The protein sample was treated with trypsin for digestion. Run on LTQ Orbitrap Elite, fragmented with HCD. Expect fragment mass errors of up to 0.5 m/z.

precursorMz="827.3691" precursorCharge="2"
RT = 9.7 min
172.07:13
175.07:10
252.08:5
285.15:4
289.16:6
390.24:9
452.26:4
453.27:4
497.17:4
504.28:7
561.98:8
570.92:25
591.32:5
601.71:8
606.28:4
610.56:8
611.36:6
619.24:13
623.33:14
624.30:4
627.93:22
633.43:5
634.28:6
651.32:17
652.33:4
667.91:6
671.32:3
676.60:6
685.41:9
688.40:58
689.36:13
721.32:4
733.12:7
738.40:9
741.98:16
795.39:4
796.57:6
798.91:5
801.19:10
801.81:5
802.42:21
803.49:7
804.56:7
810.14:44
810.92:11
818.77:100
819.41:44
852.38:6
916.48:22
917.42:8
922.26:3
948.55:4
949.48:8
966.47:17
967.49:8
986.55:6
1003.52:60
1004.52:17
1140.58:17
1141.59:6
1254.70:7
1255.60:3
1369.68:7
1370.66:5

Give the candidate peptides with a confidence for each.
GNLDNHSNNPSNTNR
Estimated confidence: firm, 99%

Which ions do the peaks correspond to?
- 818.77: p-H2O^2+
- 1003.52: y9
- 688.40: y6
- 570.92: y10^2+
- 916.48: y8
- 627.93: y11^2+
- 802.42: y7
- 651.32: b6
- 1004.52: y9 isotope
- 1140.58: y10
- 966.47: b9
- 741.98: y13^2+
- 623.33: a6
- 689.36: y6 isotope
- 172.07: b2
- 175.07: y1
- 738.40: b7
- 390.24: y3
- 685.41: y12^2+
- 917.42: y8 isotope
- 949.48: b9-NH3
- 967.49: b9 isotope
- 504.28: y4
- 1254.70: y11
- 803.49: y7 isotope
- 1369.68: y12
- 289.16: y2
- 986.55: y9-NH3
- 1141.59: y10 isotope
- 634.28: b6-NH3
- 852.38: b8
- 591.32: y5
- 633.43: b6-H2O
- 798.91: y14^2+
- 1370.66: y12 isotope
- 652.33: b6 isotope
- 948.55: b9-H2O
- 285.15: b3
- 721.32: b7-NH3
- 497.17: b5-NH3
- 671.32: y6-NH3
- 1255.60: y11 isotope

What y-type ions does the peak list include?
y1, y2, y3, y4, y5, y6, y7, y8, y9, y10, y11, y12, y13 and y14.

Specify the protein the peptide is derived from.
Peptidase C45 acyl-coenzyme A:6-aminopenicillanic acid acyl-transferase (Ccel_3232, B8I0W6, Ruminiclostridium cellulolyticum), residues 328 to 342.